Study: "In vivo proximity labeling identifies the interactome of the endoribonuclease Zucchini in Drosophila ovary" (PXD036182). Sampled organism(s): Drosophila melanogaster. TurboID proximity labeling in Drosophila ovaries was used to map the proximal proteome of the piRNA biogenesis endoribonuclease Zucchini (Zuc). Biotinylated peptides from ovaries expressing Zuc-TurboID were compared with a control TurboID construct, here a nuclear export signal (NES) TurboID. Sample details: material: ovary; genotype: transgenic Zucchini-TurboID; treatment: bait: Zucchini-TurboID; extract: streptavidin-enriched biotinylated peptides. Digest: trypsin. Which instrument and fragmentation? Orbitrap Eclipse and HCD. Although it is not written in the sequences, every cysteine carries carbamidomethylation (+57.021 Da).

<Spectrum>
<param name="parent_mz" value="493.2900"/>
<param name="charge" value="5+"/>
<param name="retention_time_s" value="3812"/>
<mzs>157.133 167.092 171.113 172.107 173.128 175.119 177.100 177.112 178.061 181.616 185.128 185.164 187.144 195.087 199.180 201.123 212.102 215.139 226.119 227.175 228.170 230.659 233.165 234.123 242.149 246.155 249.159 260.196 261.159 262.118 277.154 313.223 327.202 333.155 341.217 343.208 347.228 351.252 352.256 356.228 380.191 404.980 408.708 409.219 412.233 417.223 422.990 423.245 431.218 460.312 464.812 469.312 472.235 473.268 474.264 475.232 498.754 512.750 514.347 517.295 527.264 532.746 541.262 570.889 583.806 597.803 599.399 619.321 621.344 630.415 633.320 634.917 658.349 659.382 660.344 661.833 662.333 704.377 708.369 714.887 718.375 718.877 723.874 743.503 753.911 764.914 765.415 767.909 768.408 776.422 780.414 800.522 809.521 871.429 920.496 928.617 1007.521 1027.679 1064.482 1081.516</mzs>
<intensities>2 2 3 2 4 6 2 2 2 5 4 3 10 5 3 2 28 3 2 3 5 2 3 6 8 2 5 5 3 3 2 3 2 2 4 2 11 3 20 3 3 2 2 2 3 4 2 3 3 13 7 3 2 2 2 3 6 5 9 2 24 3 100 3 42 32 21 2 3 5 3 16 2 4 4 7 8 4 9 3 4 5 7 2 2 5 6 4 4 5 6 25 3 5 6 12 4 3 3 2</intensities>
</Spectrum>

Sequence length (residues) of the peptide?
Peptide length = 24 residues.

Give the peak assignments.
y2 +LK 260.196
y3 +S 347.228
y4 +L 460.312
y4++ 230.659
y6 +GI 630.415
y7 +L 743.503
y8 +G 800.522
y9 +K 928.617
y9++ 464.812
y10 +V 1027.679
y10++ 514.347
y11++ +I 570.889
y12++ +G 599.399
y13++ +A 634.917
b5 662.333
b8++ +GAA 431.218
b9++ +Y 512.750
b10 +G 1081.516
b10++ 541.262
b11++ +I 597.803
b12++ +A 633.320
b13++ +G 661.833
b14++ +I 718.375
b15++ +V 767.909
b10-NH3 1064.482
b10-NH3++ 532.746
internal-IA-CO 157.133
internal-GI 171.113
internal-LS-CO 173.128
internal-IA 185.128
internal-IL-CO 199.180
internal-LS 201.123
internal-IL 227.175
internal-VK 228.170
internal-GIA 242.149
internal-AGIV 341.217
internal-KGLG 356.228
b14++ M+1 718.877
b15++ M+1 768.408

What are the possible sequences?
YGERRGAAYGIAGIVKGLGILSLK
Reliability: very strong

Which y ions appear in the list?
y2, y3, y4, y6, y7, y8, y9, y10, y11, y12 and y13.

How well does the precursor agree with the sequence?
m/z calculated: 493.2907. Resulting error: -1.3 ppm.